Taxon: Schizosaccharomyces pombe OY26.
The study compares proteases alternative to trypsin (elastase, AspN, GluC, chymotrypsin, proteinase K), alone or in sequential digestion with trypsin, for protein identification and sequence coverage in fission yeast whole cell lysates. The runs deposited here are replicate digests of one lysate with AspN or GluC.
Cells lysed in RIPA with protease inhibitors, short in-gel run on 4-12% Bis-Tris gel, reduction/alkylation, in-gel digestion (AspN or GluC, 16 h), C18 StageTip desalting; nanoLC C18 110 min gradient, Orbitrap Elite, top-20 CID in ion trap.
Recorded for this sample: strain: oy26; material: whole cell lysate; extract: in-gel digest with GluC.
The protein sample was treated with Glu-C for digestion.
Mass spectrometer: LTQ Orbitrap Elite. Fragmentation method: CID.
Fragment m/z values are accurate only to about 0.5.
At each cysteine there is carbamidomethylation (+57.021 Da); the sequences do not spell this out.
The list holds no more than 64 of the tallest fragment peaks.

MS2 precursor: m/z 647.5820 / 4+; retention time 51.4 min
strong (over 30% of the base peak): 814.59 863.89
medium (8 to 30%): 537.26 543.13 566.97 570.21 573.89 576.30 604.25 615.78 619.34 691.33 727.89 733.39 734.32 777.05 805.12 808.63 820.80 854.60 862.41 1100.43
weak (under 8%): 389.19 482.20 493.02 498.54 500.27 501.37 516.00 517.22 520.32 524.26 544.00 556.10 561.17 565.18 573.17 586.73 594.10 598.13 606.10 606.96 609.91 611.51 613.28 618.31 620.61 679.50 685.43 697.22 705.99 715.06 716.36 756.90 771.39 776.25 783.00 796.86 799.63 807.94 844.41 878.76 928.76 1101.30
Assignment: KLVGKNPAEKEDTTDVEDTQKLE (99%)
Calculated mass: 2586.3025 Da
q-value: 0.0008
Protein: Uncharacterized protein C13E7.07 (SPBC13E7.07, Q9P6R3)
Stretches of unproven order: L2-A8, E9-T13, T14-D15, K21-E23
What each peak is: 389.19 is y3 | 517.22 is y4 | 618.31 is y5 | 733.39 is y6 | 862.41 is y7 | 820.80 is y22 3+ | 808.63 is b8 | 705.99 is b13 2+ | 543.13 is b15 3+ | 863.89 is b16 2+ | 576.30 is b16 3+ | 619.34 is b17 3+ | 691.33 is b19 3+ | 1100.43 is b20 2+ | 844.41 is y7-H2O | 805.12 is b15-H2O 2+ | 854.60 is b16-H2O 2+